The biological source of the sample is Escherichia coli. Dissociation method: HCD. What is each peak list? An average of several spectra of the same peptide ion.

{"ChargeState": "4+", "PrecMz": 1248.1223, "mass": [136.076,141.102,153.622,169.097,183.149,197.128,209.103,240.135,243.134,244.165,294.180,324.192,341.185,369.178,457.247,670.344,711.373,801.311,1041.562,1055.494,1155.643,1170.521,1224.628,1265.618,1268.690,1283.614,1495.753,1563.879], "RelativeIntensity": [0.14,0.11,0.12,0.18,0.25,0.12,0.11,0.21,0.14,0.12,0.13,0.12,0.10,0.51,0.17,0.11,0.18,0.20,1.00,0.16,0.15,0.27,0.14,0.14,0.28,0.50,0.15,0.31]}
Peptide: ELVEQAEQQDIPAAELLDPLLM(ox)PMDSPASDYPVVNLPLTSSVYFK
Match confidence: 0.30
Competing matches: ELVEQAEQQDIPAAELLDPLLMPM(ox)DSPASDYPVVNLPLTSSVYFK (0.30); another sequence or form (0.40)
What each peak is for the first candidate: 294.180 is y2, 457.247 is y3, 1041.562 is y9, 1268.690 is y11, 1563.879 is y14, 243.134 is b2, 670.344 is b6, 1055.494 is b9, 1170.521 is b10, 1283.614 is b11, 324.192 is b3-H2O, 1265.618 is b11-H2O, 141.102 is internal-PA-CO, 169.097 is internal-PA, 197.128 is internal-PV, 240.135 is internal-PAA, 369.178 is internal-PAAE, 136.076 is immonium Y